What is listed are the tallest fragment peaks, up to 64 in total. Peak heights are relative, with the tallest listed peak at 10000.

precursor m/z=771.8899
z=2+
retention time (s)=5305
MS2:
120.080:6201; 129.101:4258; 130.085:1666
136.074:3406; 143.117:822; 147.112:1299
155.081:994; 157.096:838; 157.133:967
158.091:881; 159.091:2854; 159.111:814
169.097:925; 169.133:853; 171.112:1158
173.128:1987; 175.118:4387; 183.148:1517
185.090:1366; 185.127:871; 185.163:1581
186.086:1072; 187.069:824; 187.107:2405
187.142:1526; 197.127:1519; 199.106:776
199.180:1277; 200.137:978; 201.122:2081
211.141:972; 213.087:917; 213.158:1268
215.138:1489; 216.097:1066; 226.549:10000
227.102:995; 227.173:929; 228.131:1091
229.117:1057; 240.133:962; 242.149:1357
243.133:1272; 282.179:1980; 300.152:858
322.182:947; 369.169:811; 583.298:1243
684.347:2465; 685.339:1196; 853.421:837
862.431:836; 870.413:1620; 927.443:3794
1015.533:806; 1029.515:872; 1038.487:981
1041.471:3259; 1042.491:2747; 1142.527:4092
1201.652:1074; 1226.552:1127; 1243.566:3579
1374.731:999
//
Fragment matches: 175.118 is y1; 322.182 is y2; 583.298 is y4; 684.347 is y5; 870.413 is y6; 927.443 is y7; 1041.471 is y8; 1142.527 is y9; 1243.566 is y10; 187.107 is b2; 158.091 is y1-NH3; 1226.552 is y10-NH3; 169.097 is b2-H2O; 282.179 is b3-H2O; 159.111 is a2; 120.080 is imm(F); 159.091 is imm(W)
Match: VSLTTNGWTNFFR
Match probability: 99%
Also possible: none
Mods: none; Molecular formula: C71H103N19O20; Intensity explained: 38%

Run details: Recorded for this sample: material: tomb wall material. Proteolysis: trypsin. Spectra from Orbitrap Exploris 480.